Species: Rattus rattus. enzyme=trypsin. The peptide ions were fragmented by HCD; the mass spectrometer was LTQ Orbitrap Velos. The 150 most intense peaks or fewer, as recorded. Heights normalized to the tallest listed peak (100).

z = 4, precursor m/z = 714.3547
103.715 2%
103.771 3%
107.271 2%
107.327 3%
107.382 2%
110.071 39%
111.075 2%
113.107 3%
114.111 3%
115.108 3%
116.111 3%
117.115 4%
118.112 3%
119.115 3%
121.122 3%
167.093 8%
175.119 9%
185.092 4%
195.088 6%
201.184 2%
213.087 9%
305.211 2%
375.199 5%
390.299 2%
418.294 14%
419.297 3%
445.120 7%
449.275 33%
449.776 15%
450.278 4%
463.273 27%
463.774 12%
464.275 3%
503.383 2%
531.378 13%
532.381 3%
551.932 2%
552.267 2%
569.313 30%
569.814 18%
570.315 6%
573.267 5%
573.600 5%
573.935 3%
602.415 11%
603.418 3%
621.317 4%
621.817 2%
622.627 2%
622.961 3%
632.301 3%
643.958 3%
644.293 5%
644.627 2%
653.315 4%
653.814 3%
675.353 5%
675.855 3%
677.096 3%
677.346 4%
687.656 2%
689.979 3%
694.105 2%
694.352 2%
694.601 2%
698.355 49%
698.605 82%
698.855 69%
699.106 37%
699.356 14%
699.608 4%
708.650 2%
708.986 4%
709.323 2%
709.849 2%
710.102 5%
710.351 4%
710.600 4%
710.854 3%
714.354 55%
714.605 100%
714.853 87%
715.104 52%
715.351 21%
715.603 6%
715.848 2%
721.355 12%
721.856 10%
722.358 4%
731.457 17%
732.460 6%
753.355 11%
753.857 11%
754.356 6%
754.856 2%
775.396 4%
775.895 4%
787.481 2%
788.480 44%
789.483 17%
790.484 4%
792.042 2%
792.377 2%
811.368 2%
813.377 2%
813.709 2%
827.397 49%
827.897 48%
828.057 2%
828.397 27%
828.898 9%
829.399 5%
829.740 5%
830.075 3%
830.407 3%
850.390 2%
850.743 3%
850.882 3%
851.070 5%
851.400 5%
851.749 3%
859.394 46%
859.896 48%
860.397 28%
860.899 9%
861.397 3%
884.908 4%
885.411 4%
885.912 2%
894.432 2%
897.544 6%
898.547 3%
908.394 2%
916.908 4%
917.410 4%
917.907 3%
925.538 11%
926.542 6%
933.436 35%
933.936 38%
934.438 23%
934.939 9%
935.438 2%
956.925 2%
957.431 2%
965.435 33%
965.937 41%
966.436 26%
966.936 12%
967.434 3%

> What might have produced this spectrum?
(itraq8)-LLAEGHPDPDAELQRM(ox)EQEAER
ID confidence: 0.99
Other candidates: none close

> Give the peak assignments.
175.12 is y1, 375.20 is y3, 632.30 is y5, 653.32 is y10++, 753.36 is y12++, 859.39 is y14++, 573.27 is y14+++, 916.91 is y15++, 965.44 is y16++, 643.96 is y16+++, 708.65 is y18+++, 418.29 is b1, 531.38 is b2, 602.42 is b3, 731.46 is b4, 788.48 is b5, 925.54 is b6, 463.27 is b6++, 569.31 is b8++, 675.35 is b10++, 775.40 is b12++, 827.40 is b19+++, 621.32 is y10-CH4SO++, 721.36 is y12-CH4SO++, 850.39 is y14-H2O++, 850.88 is y14-NH3++, 884.91 is y15-CH4SO++, 933.44 is y16-CH4SO++, 956.93 is y16-NH3++, 390.30 is a1, 503.38 is a2, 897.54 is a6, 698.36 is parent-CH4SO++++, 709.85 is parent-H2O++++, 710.10 is parent-NH3++++, 714.35 is parent++++, 167.09 is GH-CO internal, 185.09 is PD-CO internal, 195.09 is GH internal, 213.09 is PD internal, 110.07 is immonium H, 305.21 is cleaved tag, 113.11 is tag reporter, 114.11 is tag reporter, 115.11 is tag reporter, 116.11 is tag reporter, 117.12 is tag reporter, 118.11 is tag reporter, 119.12 is tag reporter, 121.12 is tag reporter, 111.08 is immonium H isotope, 419.30 is b1 isotope, 463.77 is b6++ isotope, 464.28 is b6++ 2nd isotope, 532.38 is b2 isotope, 569.81 is b8++ isotope, 570.32 is b8++ 2nd isotope, 573.60 is y14+++ isotope, 573.94 is y14+++ 2nd isotope, 603.42 is b3 isotope, 621.82 is y10-CH4SO++ isotope, 644.29 is y16+++ isotope, 644.63 is y16+++ 2nd isotope, 653.81 is y10++ isotope, 675.86 is b10++ isotope, 698.61 is parent-CH4SO++++ isotope, 698.86 is parent-CH4SO++++ 2nd isotope, 699.11 is parent-CH4SO++++ 3rd isotope, 708.99 is y18+++ isotope, 709.32 is y18+++ 2nd isotope, 710.35 is parent-NH3++++ isotope, 710.60 is parent-NH3++++ 2nd isotope, 710.85 is parent-NH3++++ 3rd isotope, 714.61 is parent++++ isotope, 714.85 is parent++++ 2nd isotope, 715.10 is parent++++ 3rd isotope, 721.86 is y12-CH4SO++ isotope, 722.36 is y12-CH4SO++ 2nd isotope, 732.46 is b4 isotope, 753.86 is y12++ isotope, 754.36 is y12++ 2nd isotope, 754.86 is y12++ 3rd isotope, 775.90 is b12++ isotope, 789.48 is b5 isotope, 790.48 is b5 2nd isotope, 859.90 is y14++ isotope, 860.40 is y14++ 2nd isotope, 860.90 is y14++ 3rd isotope, 885.41 is y15-CH4SO++ isotope, 885.91 is y15-CH4SO++ 2nd isotope, 898.55 is a6 isotope, 917.41 is y15++ isotope, 917.91 is y15++ 2nd isotope, 926.54 is b6 isotope, 933.94 is y16-CH4SO++ isotope, 934.44 is y16-CH4SO++ 2nd isotope, 934.94 is y16-CH4SO++ 3rd isotope, 957.43 is y16-NH3++ isotope, 965.94 is y16++ isotope, 966.44 is y16++ 2nd isotope, 966.94 is y16++ 3rd isotope

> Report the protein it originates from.
RNA-binding protein 25 (Rbm25, A0A8I6GMR5, Rattus norvegicus), residues 562 to 583; it is shared, with other genes numbering 2.